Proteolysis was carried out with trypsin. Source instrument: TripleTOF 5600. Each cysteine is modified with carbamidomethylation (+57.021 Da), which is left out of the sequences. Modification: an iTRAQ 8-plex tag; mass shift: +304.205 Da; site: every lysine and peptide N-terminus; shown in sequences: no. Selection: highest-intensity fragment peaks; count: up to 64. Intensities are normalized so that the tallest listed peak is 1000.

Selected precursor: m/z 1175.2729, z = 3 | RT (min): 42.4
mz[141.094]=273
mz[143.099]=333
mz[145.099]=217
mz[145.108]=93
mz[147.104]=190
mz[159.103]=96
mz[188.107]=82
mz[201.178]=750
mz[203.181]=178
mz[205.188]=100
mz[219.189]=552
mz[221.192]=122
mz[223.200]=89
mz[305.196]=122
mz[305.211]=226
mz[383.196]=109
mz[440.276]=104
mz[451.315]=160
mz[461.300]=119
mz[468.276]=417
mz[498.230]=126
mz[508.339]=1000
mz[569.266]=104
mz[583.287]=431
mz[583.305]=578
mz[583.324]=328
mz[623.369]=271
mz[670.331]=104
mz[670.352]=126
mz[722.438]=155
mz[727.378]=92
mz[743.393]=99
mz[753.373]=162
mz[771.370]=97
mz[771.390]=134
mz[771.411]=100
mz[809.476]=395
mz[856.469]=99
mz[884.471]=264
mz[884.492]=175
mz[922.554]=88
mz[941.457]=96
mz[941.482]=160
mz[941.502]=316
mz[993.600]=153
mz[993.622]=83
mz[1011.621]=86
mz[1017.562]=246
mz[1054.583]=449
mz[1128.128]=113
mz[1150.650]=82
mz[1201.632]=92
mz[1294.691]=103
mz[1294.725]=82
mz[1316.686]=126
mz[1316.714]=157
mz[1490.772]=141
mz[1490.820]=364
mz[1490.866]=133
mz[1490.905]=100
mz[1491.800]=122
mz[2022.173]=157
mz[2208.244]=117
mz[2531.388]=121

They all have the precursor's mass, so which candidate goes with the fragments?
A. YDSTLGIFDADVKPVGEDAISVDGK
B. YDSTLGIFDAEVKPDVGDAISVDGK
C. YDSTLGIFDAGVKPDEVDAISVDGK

The answer is YDSTLGIFDADVKPVGEDAISVDGK, option A.

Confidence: near certain
Peak identities:
451.315  y1
508.339  y2
623.369  y3
722.438  y4
809.476  y5
922.554  y6
993.600  y7
1294.691  y10
1490.820  y12
2022.173  y14
2208.244  y16
468.276  b1
583.305  b2
670.331  b3
771.390  b4
884.471  b5
941.482  b6
1054.583  b7
1201.632  b8
1316.686  b9
1017.562  b13++
753.373  b4-H2O
440.276  a1
743.393  a4
383.196  internal PVGE